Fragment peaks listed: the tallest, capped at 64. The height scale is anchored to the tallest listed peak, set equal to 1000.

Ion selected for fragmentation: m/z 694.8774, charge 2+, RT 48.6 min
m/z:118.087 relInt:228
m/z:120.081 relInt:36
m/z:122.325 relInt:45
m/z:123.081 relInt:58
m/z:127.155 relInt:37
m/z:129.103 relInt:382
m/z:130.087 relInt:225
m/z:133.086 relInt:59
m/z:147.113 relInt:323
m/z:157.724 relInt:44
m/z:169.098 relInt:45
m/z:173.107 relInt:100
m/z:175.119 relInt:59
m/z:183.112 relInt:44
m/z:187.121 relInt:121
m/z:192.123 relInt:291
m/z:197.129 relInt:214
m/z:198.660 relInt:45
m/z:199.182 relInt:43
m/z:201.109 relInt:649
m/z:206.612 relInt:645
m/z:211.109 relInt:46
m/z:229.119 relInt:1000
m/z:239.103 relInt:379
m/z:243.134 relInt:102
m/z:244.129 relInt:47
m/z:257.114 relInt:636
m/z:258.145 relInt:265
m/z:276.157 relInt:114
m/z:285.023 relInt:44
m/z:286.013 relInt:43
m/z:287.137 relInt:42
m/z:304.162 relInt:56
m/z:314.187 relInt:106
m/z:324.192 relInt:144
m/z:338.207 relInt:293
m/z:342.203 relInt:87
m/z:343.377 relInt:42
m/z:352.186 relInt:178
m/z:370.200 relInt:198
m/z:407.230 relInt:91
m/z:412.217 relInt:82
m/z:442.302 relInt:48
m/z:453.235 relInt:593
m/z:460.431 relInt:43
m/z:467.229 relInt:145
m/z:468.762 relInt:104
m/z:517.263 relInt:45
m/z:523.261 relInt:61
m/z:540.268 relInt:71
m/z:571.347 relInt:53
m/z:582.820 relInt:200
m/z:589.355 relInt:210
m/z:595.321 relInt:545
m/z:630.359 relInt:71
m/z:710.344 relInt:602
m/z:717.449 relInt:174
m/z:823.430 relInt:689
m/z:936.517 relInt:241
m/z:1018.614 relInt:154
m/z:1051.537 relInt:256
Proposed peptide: [Gln->pyro-Glu]-QILDILDKYRE [99%]
Elemental formula: C63H101N15O20 | Bonds covered: 8 of 10 | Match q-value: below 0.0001 | Protein: DNA-directed RNA polymerase subunit Rpo4 (rpo4, Q8U216) | Residues: 110-120 | Neutral mass: 1387.740 Da | Stretches of unproven order: Q1-I2, R10-E11
Peak labels: 197.13 = a2 | 287.14 = y2-NH3 | 304.16 = y2 | 338.21 = b3 | 342.20 = internal ILD | 412.22 = y6^2+ | 453.24 = b4 | 467.23 = y3 | 468.76 = y7^2+ | 517.26 = y8-H2O^2+ | 582.82 = y9^2+ | 595.32 = y4 | 630.36 = y10-H2O^2+ | 710.34 = y5 | 823.43 = y6 | 936.52 = y7 | 1051.54 = y8

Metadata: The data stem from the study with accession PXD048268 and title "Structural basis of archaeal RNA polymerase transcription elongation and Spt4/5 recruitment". The specimen is from Pyrococcus furiosus. The proteins had been digested by trypsin. Analysis was carried out on Q Exactive HF.